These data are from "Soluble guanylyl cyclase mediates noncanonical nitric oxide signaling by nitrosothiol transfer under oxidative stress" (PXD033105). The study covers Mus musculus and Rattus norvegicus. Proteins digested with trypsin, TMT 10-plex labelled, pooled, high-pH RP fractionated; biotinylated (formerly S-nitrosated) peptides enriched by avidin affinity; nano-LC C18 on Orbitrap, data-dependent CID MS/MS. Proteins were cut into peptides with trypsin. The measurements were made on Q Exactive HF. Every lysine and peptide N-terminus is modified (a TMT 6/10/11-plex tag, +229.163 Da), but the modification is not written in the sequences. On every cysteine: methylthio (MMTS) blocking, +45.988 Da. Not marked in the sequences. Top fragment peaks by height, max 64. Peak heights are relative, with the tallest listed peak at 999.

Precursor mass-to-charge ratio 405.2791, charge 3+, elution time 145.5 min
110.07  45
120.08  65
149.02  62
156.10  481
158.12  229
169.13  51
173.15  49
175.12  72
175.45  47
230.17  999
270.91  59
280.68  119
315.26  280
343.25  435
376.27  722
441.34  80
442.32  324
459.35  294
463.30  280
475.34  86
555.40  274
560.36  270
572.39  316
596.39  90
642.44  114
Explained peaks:
y1 +K	376.27
y2 +S	463.30
y3 +P	560.36
y3^2	280.68
b1 +I	343.25
b2 +V	442.32
b3 +L	555.40
a1	315.26
whole tag	230.17
Putative peptide: IVLVPSK 98%
Monoisotopic mass: 1212.8211 Da; Explained intensity: 63%; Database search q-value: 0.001